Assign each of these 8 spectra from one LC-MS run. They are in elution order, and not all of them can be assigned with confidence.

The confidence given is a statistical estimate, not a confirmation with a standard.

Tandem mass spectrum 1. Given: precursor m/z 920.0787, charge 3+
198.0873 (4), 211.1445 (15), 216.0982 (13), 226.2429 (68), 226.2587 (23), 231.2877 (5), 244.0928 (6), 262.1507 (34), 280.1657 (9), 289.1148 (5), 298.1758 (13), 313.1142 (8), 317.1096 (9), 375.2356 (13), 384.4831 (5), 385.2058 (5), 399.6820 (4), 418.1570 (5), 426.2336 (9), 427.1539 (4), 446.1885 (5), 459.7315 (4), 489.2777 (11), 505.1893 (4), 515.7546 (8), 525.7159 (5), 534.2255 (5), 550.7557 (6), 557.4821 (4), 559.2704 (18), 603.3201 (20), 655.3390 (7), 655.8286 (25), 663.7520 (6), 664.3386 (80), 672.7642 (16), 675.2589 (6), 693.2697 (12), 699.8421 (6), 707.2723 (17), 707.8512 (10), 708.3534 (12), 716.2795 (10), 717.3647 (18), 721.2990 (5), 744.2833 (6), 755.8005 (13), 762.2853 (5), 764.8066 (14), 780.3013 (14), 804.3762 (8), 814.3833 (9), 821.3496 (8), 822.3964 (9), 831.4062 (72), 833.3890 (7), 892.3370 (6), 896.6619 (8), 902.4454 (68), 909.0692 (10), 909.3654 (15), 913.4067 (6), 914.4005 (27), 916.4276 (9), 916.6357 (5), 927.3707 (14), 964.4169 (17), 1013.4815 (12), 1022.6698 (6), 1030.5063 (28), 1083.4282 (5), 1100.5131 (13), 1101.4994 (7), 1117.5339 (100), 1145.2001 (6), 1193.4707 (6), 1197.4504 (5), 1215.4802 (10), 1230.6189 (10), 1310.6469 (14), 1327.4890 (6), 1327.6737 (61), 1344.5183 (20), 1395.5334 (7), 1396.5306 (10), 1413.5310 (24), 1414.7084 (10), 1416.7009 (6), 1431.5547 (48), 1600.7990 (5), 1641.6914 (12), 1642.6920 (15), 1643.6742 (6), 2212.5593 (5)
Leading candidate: N(+0.98)NSSSTTSFSSNESPISQANNNNLSR
Probability: 0.75
Lower-ranked matches: NN(+0.98)SSSTTSFSSNESPISQANNNNLSR [0.25]
Localization is not certain.
Marked peaks (first sequence):
| m/z | ion |
|---|---|
| 198.0873 | int(SQ-H2O) |
| 211.1445 | int(PI) |
| 216.0982 | int(SQ) |
| 244.0928 | int(NE) |
| 262.1507 | y2 |
| 280.1657 | int(SPI-H2O) |
| 289.1148 | a3 |
| 298.1758 | int(SPI) |
| 317.1096 | b3 |
| 375.2356 | y3 |
| 385.2058 | int(SPIS) |
| 418.1570 | int(SSNE) |
| 426.2336 | int(PISQ) |
| 489.2777 | y4 |
| 515.7546 | y9++ |
| 550.7557 | y10-NH3++ |
| 559.2704 | y10++ |
| 603.3201 | y5 |
| 655.3390 | y12-H2O++ |
| 655.8286 | y12-NH3++ |
| 664.3386 | y12++ |
| 675.2589 | b7-H2O |
| 693.2697 | b7 |
| 707.8512 | y13++ |
| 708.3534 | y13++ iso1 |
| 717.3647 | y6 |
| 762.2853 | b8-H2O |
| 780.3013 | b8 |
| 814.3833 | y7-NH3 |
| 831.4062 | y7 |
| 902.4454 | y8 |
| 909.3654 | b9-H2O |
| 914.4005 | precursor-NH3+++ |
| 916.4276 | y17++ |
| 927.3707 | b9 |
| 1013.4815 | y9-NH3 |
| 1030.5063 | y9 |
| 1083.4282 | b11-H2O |
| 1100.5131 | y10-NH3 |
| 1117.5339 | y10 |
| 1215.4802 | b12 |
| 1230.6189 | y11 |
| 1310.6469 | y12-NH3 |
| 1327.4890 | b13-NH3 |
| 1327.6737 | y12 |
| 1344.5183 | b13 |
| 1413.5310 | b14-H2O |
| 1414.7084 | y13 |
| 1431.5547 | b14 |
| 1641.6914 | b16 |
| 1642.6920 | b16 iso1 |

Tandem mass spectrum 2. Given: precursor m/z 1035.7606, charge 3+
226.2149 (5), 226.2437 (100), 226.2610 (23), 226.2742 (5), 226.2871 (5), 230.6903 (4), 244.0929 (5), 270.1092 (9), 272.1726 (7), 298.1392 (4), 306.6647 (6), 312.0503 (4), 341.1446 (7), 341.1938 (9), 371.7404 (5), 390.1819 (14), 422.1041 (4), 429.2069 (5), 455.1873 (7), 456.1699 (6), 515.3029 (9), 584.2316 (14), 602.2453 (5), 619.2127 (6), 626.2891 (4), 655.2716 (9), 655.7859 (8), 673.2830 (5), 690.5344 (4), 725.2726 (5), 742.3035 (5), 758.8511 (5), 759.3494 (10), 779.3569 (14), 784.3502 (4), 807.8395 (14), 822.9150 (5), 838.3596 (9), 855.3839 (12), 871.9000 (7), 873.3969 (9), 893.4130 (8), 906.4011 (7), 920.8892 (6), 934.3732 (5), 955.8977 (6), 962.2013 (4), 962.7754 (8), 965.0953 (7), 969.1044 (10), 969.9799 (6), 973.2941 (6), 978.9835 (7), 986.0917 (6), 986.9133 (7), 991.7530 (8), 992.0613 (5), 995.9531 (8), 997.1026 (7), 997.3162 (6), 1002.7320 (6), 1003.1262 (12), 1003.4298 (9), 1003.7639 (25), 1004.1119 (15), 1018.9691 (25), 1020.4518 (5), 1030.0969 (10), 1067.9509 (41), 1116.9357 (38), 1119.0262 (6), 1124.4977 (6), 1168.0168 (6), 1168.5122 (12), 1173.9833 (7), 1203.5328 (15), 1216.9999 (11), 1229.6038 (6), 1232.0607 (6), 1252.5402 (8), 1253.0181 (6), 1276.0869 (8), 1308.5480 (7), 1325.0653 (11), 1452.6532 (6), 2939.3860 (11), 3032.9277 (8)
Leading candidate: EASANEASLPQS(+79.97)PEPVS(+79.97)ASEANPS(+79.97)PSRR
Probability: 0.40
Lower-ranked matches: EASANEASLPQS(+79.97)PEPVSAS(+79.97)EANPS(+79.97)PSRR [0.35]; EASANEASLPQS(+79.97)PEPVS(+79.97)ASEANPSPS(+79.97)RR [0.05]; EASANEASLPQS(+79.97)PEPVSAS(+79.97)EANPSPS(+79.97)RR [0.05]
Localization is not certain.
Marked peaks (first sequence):
| m/z | ion |
|---|---|
| 270.1092 | b3-H2O |
| 341.1446 | b4-H2O |
| 341.1938 | y6-H3PO4++ |
| 390.1819 | y6++ |
| 455.1873 | b5-H2O |
| 456.1699 | b5-NH3 |
| 515.3029 | y4 |
| 584.2316 | b6-H2O |
| 602.2453 | b6 |
| 619.2127 | int(PQS(+79.97)PE) |
| 626.2891 | y11++ |
| 655.2716 | b7-H2O |
| 673.2830 | b7 |
| 742.3035 | b8-H2O |
| 758.8511 | y14-H3PO4++ |
| 759.3494 | y14-H3PO4++ iso1 |
| 779.3569 | y6 |
| 807.8395 | y14++ |
| 855.3839 | b9-H2O |
| 871.9000 | y16-H3PO4++ |
| 873.3969 | b9 |
| 893.4130 | y7 |
| 920.8892 | y16++ |
| 1030.0969 | precursor-NH3+++ |
| 1067.9509 | y19-H3PO4++ |
| 1116.9357 | y19++ |
| 1124.4977 | y20-H3PO4++ |
| 1168.0168 | y21-H3PO4++ |
| 1168.5122 | y21-H3PO4++ iso1 |
| 1203.5328 | y22-H3PO4++ |
| 1216.9999 | y21++ |
| 1252.5402 | y22++ |
| 1308.5480 | y23-NH3++ |
| 1325.0653 | y24-H3PO4++ |

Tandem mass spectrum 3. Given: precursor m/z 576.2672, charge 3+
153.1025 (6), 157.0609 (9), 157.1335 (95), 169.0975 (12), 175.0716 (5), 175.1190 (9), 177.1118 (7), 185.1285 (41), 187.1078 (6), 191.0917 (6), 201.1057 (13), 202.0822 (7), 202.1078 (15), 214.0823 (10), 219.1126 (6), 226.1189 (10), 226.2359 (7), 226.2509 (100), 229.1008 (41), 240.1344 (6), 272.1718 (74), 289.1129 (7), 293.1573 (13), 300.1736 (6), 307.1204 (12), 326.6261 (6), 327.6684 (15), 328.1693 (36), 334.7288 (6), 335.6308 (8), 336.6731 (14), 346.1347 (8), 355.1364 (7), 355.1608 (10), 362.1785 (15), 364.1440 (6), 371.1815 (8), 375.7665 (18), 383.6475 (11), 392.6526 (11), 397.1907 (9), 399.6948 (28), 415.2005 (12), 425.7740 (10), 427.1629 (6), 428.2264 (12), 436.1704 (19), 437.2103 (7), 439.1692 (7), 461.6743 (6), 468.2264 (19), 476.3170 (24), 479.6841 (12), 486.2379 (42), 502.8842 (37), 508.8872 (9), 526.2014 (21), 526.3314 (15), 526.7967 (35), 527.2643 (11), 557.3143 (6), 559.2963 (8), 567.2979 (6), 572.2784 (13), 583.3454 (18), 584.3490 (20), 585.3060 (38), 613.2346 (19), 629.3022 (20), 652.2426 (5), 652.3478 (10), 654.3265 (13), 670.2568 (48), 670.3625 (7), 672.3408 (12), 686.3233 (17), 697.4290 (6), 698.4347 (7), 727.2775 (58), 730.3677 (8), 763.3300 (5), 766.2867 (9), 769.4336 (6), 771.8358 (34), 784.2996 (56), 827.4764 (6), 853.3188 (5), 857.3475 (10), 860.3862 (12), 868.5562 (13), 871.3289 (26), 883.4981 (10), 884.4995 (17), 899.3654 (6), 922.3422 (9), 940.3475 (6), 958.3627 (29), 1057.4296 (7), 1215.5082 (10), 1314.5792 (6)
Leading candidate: ALPMVSAVSSGGGSSS(+79.97)PR
Probability: 0.95
Matched intensity: 60%
Peptide ends: one end was not made by the enzyme
Residues the ladder does not order: A1-L2, P3-M4, S6-A7
Marked peaks:
| m/z | ion |
|---|---|
| 157.0609 | int(SS-H2O) |
| 157.1335 | a2 |
| 169.0975 | int(VS-H2O) |
| 175.0716 | int(SS) |
| 175.1190 | y1 |
| 185.1285 | b2 |
| 187.1078 | int(VS) |
| 201.1057 | int(PM-CO) |
| 202.0822 | int(SGG) |
| 229.1008 | int(PM) |
| 272.1718 | y2 |
| 289.1129 | int(SSGG) |
| 307.1204 | y5++ |
| 326.6261 | y6-H2O++ |
| 328.1693 | int(PMV) |
| 335.6308 | y6++ |
| 355.1364 | y7-H2O++ |
| 364.1440 | y7++ |
| 383.6475 | y8-H2O++ |
| 392.6526 | y8++ |
| 415.2005 | int(PMVS) |
| 427.1629 | y9-H2O++ |
| 428.2264 | y4-H3PO4 |
| 436.1704 | y9++ |
| 439.1692 | y3 |
| 479.6841 | y10++ |
| 486.2379 | int(PMVSA) |
| 526.2014 | y4 |
| 572.2784 | y6-H3PO4 |
| 585.3060 | int(PMVSAV) |
| 613.2346 | y5 |
| 629.3022 | y7-H3PO4 |
| 652.2426 | y6-H2O |
| 652.3478 | b7-H2O |
| 670.2568 | y6 |
| 670.3625 | b7 |
| 686.3233 | y8-H3PO4 |
| 727.2775 | y7 |
| 763.3300 | y16-NH3++ |
| 766.2867 | y8-H2O |
| 769.4336 | b8 |
| 771.8358 | y16++ |
| 784.2996 | y8 |
| 853.3188 | y9-H2O |
| 860.3862 | y10-H3PO4 |
| 871.3289 | y9 |
| 940.3475 | y10-H2O |
| 958.3627 | y10 |
| 1057.4296 | y11 |
| 1215.5082 | y13 |
| 1314.5792 | y14 |

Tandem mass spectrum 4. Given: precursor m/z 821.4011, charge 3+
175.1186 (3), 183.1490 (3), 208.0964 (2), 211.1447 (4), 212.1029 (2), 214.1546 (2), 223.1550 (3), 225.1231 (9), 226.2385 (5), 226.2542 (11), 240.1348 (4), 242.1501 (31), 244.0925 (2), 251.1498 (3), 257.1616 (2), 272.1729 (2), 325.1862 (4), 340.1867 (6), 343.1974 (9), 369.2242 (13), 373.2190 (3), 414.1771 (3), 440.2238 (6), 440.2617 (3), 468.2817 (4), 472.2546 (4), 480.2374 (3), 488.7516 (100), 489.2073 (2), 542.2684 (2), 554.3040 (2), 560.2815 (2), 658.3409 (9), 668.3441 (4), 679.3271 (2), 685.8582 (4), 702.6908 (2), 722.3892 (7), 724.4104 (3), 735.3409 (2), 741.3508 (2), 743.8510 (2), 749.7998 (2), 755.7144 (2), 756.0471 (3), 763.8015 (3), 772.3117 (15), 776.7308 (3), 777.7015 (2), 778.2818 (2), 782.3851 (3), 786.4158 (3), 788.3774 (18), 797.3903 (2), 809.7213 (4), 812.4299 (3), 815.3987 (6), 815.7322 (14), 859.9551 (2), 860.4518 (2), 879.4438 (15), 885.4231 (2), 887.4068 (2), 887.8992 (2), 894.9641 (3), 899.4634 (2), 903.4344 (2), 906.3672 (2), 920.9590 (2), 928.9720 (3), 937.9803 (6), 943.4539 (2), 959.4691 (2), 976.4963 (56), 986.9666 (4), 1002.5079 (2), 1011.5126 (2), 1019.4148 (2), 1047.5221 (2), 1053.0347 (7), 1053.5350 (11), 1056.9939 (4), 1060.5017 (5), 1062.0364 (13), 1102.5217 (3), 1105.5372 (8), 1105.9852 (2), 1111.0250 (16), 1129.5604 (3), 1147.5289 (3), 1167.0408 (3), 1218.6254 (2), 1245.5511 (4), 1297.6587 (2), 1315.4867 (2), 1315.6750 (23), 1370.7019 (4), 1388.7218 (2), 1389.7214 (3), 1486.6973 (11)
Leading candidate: LQTFSS(+79.97)FQKPLEPPNNNAPPR
Probability: 0.85
Lower-ranked matches: LQTFS(+79.97)SFQKPLEPPNNNAPPR [0.10]
Localization is not certain.
Matched intensity: 72%
Residues the ladder does not order: L1-Q2
Marked peaks (first sequence):
| m/z | ion |
|---|---|
| 175.1186 | y1 |
| 183.1490 | int(PL-CO) |
| 211.1447 | int(PL) |
| 212.1029 | int(PN) |
| 214.1546 | a2 |
| 225.1231 | b2-NH3 |
| 242.1501 | b2 |
| 257.1616 | int(QK) |
| 272.1729 | y2 |
| 325.1862 | b3-H2O |
| 340.1867 | int(PLE) |
| 343.1974 | b3 |
| 369.2242 | y3 |
| 440.2238 | y8++ |
| 440.2617 | y4 |
| 468.2817 | int(KPLE) |
| 472.2546 | b4-H2O |
| 480.2374 | y9-NH3++ |
| 488.7516 | y9++ |
| 554.3040 | y5 |
| 658.3409 | y12++ |
| 668.3441 | y6 |
| 679.3271 | b11++ |
| 722.3892 | y13++ |
| 735.3409 | b12-NH3++ |
| 743.8510 | b12++ |
| 782.3851 | y7 |
| 786.4158 | y14++ |
| 815.3987 | precursor-H2O+++ |
| 815.7322 | precursor-NH3+++ |
| 859.9551 | y15++ |
| 860.4518 | y15++ iso1 |
| 879.4438 | y8 |
| 937.9803 | y17-H3PO4++ |
| 943.4539 | y16++ |
| 959.4691 | y9-NH3 |
| 976.4963 | y9 |
| 986.9666 | y17++ |
| 1011.5126 | y18-H3PO4++ |
| 1019.4148 | b8 |
| 1060.5017 | y18++ |
| 1062.0364 | y19-H3PO4++ |
| 1102.5217 | y19-NH3++ |
| 1105.5372 | y10 |
| 1111.0250 | y19++ |
| 1218.6254 | y11 |
| 1297.6587 | y12-H2O |
| 1315.6750 | y12 |
| 1388.7218 | b12-H3PO4 |
| 1389.7214 | b12-H3PO4 iso1 |
| 1486.6973 | b12 |

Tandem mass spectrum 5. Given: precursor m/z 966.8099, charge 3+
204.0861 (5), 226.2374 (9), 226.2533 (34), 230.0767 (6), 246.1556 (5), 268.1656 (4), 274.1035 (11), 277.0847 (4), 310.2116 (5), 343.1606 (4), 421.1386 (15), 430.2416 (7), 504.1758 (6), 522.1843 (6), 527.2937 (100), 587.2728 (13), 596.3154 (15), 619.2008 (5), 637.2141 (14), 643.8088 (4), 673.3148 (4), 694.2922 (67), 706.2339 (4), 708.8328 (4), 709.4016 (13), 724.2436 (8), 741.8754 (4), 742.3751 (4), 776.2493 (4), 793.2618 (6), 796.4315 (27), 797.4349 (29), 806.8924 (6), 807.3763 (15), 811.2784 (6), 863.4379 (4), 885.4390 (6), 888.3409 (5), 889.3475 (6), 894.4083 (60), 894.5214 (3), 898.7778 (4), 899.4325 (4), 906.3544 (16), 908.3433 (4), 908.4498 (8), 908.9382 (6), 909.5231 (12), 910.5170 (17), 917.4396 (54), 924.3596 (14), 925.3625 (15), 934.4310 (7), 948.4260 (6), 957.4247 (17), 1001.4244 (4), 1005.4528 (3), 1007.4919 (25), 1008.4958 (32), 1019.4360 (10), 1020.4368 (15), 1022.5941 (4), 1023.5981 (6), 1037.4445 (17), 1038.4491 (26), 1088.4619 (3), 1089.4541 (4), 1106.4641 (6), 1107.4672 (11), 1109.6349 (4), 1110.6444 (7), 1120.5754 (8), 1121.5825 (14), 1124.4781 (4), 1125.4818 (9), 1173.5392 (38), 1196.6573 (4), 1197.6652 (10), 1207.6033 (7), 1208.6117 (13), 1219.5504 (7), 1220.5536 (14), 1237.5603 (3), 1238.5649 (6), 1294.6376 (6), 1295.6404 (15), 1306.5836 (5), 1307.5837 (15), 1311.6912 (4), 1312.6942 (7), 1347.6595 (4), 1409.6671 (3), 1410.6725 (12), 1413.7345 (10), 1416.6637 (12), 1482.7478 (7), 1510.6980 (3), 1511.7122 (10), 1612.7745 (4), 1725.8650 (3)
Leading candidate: no reliable match

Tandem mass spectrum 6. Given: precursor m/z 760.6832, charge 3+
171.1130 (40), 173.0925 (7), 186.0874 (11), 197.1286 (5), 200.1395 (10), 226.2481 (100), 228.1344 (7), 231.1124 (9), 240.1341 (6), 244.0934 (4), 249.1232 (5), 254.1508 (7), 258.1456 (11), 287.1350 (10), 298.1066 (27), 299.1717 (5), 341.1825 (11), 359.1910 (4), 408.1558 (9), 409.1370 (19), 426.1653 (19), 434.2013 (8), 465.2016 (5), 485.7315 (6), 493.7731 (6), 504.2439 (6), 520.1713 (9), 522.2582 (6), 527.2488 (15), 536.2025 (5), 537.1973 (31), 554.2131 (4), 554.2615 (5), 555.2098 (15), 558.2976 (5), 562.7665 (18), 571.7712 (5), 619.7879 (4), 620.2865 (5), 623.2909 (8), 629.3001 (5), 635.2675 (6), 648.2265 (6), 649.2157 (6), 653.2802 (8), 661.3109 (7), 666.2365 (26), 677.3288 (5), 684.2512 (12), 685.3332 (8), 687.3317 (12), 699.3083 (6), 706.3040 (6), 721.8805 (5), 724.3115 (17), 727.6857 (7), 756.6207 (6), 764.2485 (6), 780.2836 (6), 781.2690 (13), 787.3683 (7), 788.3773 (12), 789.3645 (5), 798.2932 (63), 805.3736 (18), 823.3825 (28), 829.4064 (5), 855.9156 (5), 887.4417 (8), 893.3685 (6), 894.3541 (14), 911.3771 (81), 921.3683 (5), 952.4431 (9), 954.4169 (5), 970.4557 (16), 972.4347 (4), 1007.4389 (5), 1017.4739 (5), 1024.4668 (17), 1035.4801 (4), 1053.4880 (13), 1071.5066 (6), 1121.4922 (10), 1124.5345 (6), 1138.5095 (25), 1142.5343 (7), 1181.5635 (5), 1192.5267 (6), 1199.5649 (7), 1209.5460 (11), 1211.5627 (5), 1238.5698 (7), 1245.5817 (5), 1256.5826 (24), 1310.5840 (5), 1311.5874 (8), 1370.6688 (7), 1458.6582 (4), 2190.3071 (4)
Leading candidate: VASTYSDVFTANILNEEQC(+47.98)K
Probability: 0.90
Matched intensity: 64%
Residues the ladder does not order: V1-A2, S6-D7, C19-K20
Marked peaks:
| m/z | ion |
|---|---|
| 171.1130 | b2 |
| 173.0925 | int(TA) |
| 186.0874 | int(AN) |
| 200.1395 | int(NI-CO) |
| 228.1344 | int(NI) |
| 231.1124 | int(FT-H2O) |
| 240.1341 | b3-H2O |
| 244.0934 | int(NE) |
| 249.1232 | int(FT) |
| 258.1456 | b3 |
| 287.1350 | int(TAN) |
| 298.1066 | y2 |
| 299.1717 | int(ANI) |
| 341.1825 | b4-H2O |
| 359.1910 | b4 |
| 408.1558 | y3-H2O |
| 409.1370 | y3-NH3 |
| 426.1653 | y3 |
| 434.2013 | int(FTAN) |
| 465.2016 | int(YSDV) |
| 504.2439 | b5-H2O |
| 522.2582 | b5 |
| 537.1973 | y4-H2O |
| 555.2098 | y4 |
| 666.2365 | y5-H2O |
| 684.2512 | y5 |
| 706.3040 | b7-H2O |
| 724.3115 | b7 |
| 780.2836 | y6-H2O |
| 781.2690 | y6-NH3 |
| 798.2932 | y6 |
| 805.3736 | b8-H2O |
| 823.3825 | b8 |
| 893.3685 | y7-H2O |
| 894.3541 | y7-NH3 |
| 911.3771 | y7 |
| 952.4431 | b9-H2O |
| 970.4557 | b9 |
| 1007.4389 | y8-NH3 |
| 1024.4668 | y8 |
| 1053.4880 | b10-H2O |
| 1071.5066 | b10 |
| 1121.4922 | y9-NH3 |
| 1124.5345 | b11-H2O |
| 1138.5095 | y9 |
| 1142.5343 | b11 |
| 1192.5267 | y10-NH3 |
| 1209.5460 | y10 |
| 1238.5698 | b12-H2O |
| 1256.5826 | b12 |
| 1310.5840 | y11 |

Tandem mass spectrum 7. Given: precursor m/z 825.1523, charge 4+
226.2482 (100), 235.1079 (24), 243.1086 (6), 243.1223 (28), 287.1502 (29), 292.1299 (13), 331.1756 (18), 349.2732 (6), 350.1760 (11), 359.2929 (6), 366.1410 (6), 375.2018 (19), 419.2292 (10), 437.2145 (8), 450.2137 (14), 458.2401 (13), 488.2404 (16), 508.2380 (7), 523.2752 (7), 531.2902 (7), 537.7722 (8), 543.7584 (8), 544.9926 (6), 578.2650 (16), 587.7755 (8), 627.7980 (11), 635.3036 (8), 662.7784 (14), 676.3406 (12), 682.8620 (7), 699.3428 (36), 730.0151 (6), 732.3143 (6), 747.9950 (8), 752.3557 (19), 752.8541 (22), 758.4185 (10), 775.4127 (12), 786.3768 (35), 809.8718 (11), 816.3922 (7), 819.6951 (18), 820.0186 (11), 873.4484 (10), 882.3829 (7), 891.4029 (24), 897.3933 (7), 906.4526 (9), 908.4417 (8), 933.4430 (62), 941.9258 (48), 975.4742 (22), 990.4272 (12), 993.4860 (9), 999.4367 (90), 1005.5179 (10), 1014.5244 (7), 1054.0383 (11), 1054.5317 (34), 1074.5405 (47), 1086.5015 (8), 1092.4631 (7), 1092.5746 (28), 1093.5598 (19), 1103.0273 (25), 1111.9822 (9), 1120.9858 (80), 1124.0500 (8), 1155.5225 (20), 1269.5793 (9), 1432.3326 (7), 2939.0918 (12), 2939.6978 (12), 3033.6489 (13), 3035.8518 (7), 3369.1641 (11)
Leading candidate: VEHAPAAVMSVPPPPS(+79.97)PPPPAASVFSPTNPDR isolated at M+1
Probability: 0.60
Lower-ranked matches: VEHAPAAVMSVPPPPSPPPPAAS(+79.97)VFSPTNPDR isolated at M+1 [0.25]
Localization is not certain.
Marked peaks (first sequence):
| m/z | ion |
|---|---|
| 350.1760 | y6++ |
| 437.2145 | b4 |
| 488.2404 | b10-H2O++ |
| 531.2902 | int(PPPPAA) |
| 537.7722 | b11-H2O++ |
| 676.3406 | b7 |
| 699.3428 | y6 |
| 775.4127 | b8 |
| 786.3768 | y7 |
| 906.4526 | b9 |
| 933.4430 | y8 |
| 975.4742 | b10-H2O |
| 993.4860 | b10 |
| 1005.5179 | y20-H3PO4++ |
| 1054.0383 | y21-H3PO4++ |
| 1054.5317 | y21-H3PO4++ iso1 |
| 1074.5405 | b11-H2O |
| 1103.0273 | y21++ |
| 1124.0500 | b23-H2O++ |

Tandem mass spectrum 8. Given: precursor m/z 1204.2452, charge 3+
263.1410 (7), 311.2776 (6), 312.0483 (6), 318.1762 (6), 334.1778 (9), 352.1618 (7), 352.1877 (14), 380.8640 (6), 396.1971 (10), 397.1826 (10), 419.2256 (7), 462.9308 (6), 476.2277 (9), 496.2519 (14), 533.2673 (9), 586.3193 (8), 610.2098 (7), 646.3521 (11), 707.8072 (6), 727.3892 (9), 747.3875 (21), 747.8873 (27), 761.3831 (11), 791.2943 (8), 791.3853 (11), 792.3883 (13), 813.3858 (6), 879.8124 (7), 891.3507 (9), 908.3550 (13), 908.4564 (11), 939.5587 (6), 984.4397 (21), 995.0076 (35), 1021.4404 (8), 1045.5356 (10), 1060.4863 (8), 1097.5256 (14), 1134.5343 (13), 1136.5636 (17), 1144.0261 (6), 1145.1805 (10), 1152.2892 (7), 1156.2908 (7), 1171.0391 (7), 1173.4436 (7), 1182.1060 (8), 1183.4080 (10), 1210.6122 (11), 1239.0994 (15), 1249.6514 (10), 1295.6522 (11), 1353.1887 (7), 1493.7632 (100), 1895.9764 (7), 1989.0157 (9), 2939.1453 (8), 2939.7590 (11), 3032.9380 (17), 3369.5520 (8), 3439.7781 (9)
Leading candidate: ENDEGTYVLLN(+0.98)GSGATPQGNVPFLDLFDINTGNK
Probability: 0.90
Matched intensity: 54%
Residues the ladder does not order: E1-V8, N11-A15, P17-V21, P22-F23, D25-L26, G32-K34
Marked peaks:
| m/z | ion |
|---|---|
| 263.1410 | int(YV) |
| 318.1762 | y3 |
| 397.1826 | int(PQGN) |
| 419.2256 | y4 |
| 496.2519 | int(PQGNV) |
| 533.2673 | y5 |
| 646.3521 | y6 |
| 747.3875 | y13++ |
| 747.8873 | y13++ iso1 |
| 761.3831 | y7 |
| 791.2943 | b7-H2O |
| 891.3507 | b8-NH3 |
| 908.3550 | b8 |
| 908.4564 | y8 |
| 995.0076 | y18++ |
| 1021.4404 | b9 |
| 1045.5356 | y19++ |
| 1134.5343 | b10 |
| 1136.5636 | y10 |
| 1239.0994 | y24++ |
| 1249.6514 | y11 |
| 1295.6522 | y25++ |
| 1493.7632 | y13 |
| 1989.0157 | y18 |

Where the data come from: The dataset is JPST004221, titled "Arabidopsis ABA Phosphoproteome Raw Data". Taxonomy: Arabidopsis thaliana. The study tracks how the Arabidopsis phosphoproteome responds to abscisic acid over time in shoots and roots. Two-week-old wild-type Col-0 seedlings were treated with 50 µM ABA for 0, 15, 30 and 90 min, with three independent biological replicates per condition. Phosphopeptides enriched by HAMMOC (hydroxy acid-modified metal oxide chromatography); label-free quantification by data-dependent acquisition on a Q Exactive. The sample: strain: Col-0; genotype: wild type; material: root; treatment: abscisic acid (ABA); dose: 50 µM; time: 0 min; extract: phosphopeptide enrichment (HAMMOC). Proteins were subjected to digestion with trypsin. MS instrument: Q Exactive | fragmentation: HCD.